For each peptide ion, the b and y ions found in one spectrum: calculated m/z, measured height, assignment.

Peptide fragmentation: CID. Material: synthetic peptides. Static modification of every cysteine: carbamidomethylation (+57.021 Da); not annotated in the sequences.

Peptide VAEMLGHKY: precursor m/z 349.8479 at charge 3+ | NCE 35
171.11=140 [b2] 182.08=40 [y1] 252.63=20 [y4(2+)] 310.18=30 [y2] 374.69=60 [y6(2+)] 431.20=160 [b4] 433.73=10 [b8(2+)] 439.22=649 [y7(2+)] 447.24=30 [y3] 474.73=999 [y8(2+)]
504.26=40 [y4] 617.34=20 [y5]

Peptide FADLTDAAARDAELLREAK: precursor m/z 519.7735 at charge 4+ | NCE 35
218.15=10 [y2] 219.11=40 [b2] 334.14=30 [b3] 447.22=10 [b4] 471.93=50 [y13(3+)] 510.27=50 [y14(3+)] 543.96=150 [y15(3+)] 581.65=110 [y16(3+)] 619.99=20 [y17(3+)] 620.31=999 [b17(3+)]
643.67=70 [y18(3+)] 643.99=130 [b18(3+)] 707.39=20 [y13(2+)] 815.43=10 [y15(2+)]

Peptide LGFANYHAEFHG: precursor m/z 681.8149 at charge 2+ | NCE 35
213.10=64 [y2] 318.18=86 [b3] 349.16=11 [y6(2+)] 360.17=183 [y3] 389.22=43 [b4] 402.20=21 [b7(2+)] 430.69=54 [y7(2+)] 437.71=64 [b8(2+)] 489.21=140 [y4] 502.24=21 [b9(2+)]
503.26=43 [b5] 523.23=204 [y9(2+)] 560.25=333 [y5] 575.77=32 [b10(2+)] 596.76=258 [y10(2+)] 625.27=290 [y11(2+)] 644.30=999 [b11(2+)] 666.32=107 [b6] 697.31=322 [y6] 803.38=172 [b7]
860.37=193 [y7] 874.42=118 [b8] 974.41=204 [y8] 1003.46=193 [b9] 1045.45=129 [y9] 1150.53=183 [b10] 1192.52=129 [y10]

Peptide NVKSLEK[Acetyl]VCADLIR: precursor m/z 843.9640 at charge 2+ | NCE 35
288.20=20 [y2] 342.21=30 [b3] 401.29=270 [y3] 429.25=70 [b4] 516.31=130 [y4] 542.33=100 [b5] 573.30=20 [y9(2+)] 587.35=160 [y5] 629.84=40 [y10(2+)] 671.37=210 [b6]
673.36=20 [y11(2+)] 700.37=20 [b12(2+)] 737.41=999 [y12(2+)] 747.38=559 [y6] 756.91=40 [b13(2+)] 786.94=100 [y13(2+)] 846.45=10 [y7] 940.55=180 [b8] 1016.56=519 [y8] 1100.58=90 [b9]
1145.60=450 [y9] 1171.61=70 [b10] 1258.68=270 [y10] 1286.64=160 [b11] 1345.71=729 [y11] 1399.72=40 [b12] 1473.81=80 [y12] 1512.81=70 [b13]

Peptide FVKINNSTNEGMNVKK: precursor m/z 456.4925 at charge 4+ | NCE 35
147.11=20 [y1] 226.13=10 [y6(3+)] 244.66=30 [y4(2+)] 247.14=80 [b2] 301.69=30 [b5(2+)] 307.16=10 [y8(3+)] 310.18=30 [y5(2+)] 338.69=110 [y6(2+)] 340.84=30 [y9(3+)] 358.71=40 [b6(2+)]
369.85=20 [y10(3+)] 374.28=10 [y3] 375.24=20 [b3] 402.22=80 [b7(2+)] 403.22=40 [y7(2+)] 407.87=20 [y11(3+)] 445.88=20 [y12(3+)] 460.24=20 [y8(2+)] 488.32=60 [y4] 509.77=30 [b9(2+)]
510.76=420 [y9(2+)] 526.28=999 [y14(3+)] 554.28=180 [y10(2+)] 559.30=400 [y15(3+)] 574.29=20 [b10(2+)] 602.37=60 [b5] 611.30=100 [y11(2+)] 619.36=30 [y5] 668.32=20 [b12(2+)] 676.38=50 [y6]
716.41=40 [b6] 725.34=40 [b13(2+)] 805.42=10 [y7]

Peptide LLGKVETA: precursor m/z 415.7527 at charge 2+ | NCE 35
191.10=30 [y2] 227.18=350 [b2] 359.21=30 [y7(2+)] 371.23=120 [b7(2+)] 604.33=999 [y6] 640.40=30 [b6] 717.41=70 [y7] 741.45=40 [b7]

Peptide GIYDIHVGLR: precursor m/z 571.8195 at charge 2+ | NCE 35
171.11=20 [b2] 175.12=20 [y1] 288.20=20 [y2] 291.18=40 [y5(2+)] 334.18=20 [b3] 345.22=260 [y3] 347.72=120 [y6(2+)] 399.71=20 [b7(2+)] 405.24=80 [y7(2+)] 444.29=260 [y4]
449.20=130 [b4] 486.77=999 [y8(2+)] 543.31=40 [y9(2+)] 562.29=170 [b5] 581.35=500 [y5] 694.44=250 [y6] 699.35=150 [b6] 798.41=220 [b7] 809.46=270 [y7] 855.44=30 [b8]
968.52=50 [b9] 972.53=240 [y8]

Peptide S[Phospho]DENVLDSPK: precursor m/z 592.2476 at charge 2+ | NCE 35
244.17=110 [y2] 283.03=80 [b2] 331.20=440 [y3] 386.71=10 [y7(2+)] 412.08=180 [b3] 446.22=310 [y4] 451.23=200 [y8(2+)] 508.75=100 [y9(2+)] 526.12=140 [b4] 559.31=999 [y5]
625.19=420 [b5] 658.38=160 [y6] 738.27=70 [b6] 772.42=410 [y7] 853.30=140 [b7] 901.46=100 [y8] 940.33=50 [b8] 1037.38=20 [b9]

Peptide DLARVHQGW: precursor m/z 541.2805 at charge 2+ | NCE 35
205.10=180 [y1] 229.12=40 [b2] 262.12=100 [y2] 300.16=10 [b3] 346.70=100 [b6(2+)] 390.18=140 [y3] 391.71=50 [y6(2+)] 410.72=799 [b7(2+)] 427.23=140 [y7(2+)] 439.24=779 [b8(2+)]
456.26=170 [b4] 483.77=509 [y8(2+)] 527.24=539 [y4] 555.32=160 [b5] 626.30=70 [y5] 692.38=999 [b6] 782.41=70 [y6] 820.44=160 [b7] 853.44=110 [y7] 877.46=110 [b8]

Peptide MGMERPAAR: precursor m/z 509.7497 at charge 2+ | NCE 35
175.12=315 [y1] 189.07=315 [b2] 246.16=79 [y2] 285.68=710 [y5(2+)] 303.13=79 [b5(2+)] 317.19=26 [y3] 320.11=79 [b3] 350.20=79 [y6(2+)] 351.66=26 [b6(2+)] 387.18=53 [b7(2+)]
414.25=999 [y4] 415.72=920 [y7(2+)] 422.69=105 [b8(2+)] 444.23=789 [y8(2+)] 449.15=158 [b4] 570.35=184 [y5] 605.25=447 [b5] 699.39=184 [y6] 702.31=26 [b6] 773.34=131 [b7]
830.43=79 [y7] 844.38=710 [b8] 887.45=210 [y8]

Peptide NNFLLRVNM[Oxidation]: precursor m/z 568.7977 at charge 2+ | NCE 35
166.05=256 [y1] 229.09=325 [b2] 268.14=58 [y4(2+)] 280.10=349 [y2] 324.68=23 [y5(2+)] 376.16=859 [b3] 379.16=232 [y3] 379.72=407 [b6(2+)] 381.22=35 [y6(2+)] 429.25=58 [b7(2+)]
454.75=116 [y7(2+)] 486.27=430 [b8(2+)] 489.25=395 [b4] 511.78=290 [y8(2+)] 535.27=790 [y4] 602.33=221 [b5] 648.35=929 [y5] 758.43=360 [b6] 761.43=999 [y6] 857.50=709 [b7]
908.50=558 [y7] 971.54=662 [b8] 1022.55=12 [y8]